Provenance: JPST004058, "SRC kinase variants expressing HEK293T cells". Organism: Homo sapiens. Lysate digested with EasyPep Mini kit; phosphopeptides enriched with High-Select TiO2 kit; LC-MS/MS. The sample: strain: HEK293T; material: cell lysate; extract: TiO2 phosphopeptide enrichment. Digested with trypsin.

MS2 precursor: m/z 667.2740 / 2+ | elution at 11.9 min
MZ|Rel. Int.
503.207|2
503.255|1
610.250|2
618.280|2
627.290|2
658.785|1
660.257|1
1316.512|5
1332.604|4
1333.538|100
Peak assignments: 503.21 y7^2, 610.25 y9^2, 618.28 p-H3PO4^2, 1333.54 p
Putative IDs: {"NVDRY[Phospho]C[Carbamidomethyl]EAAR": "60%"}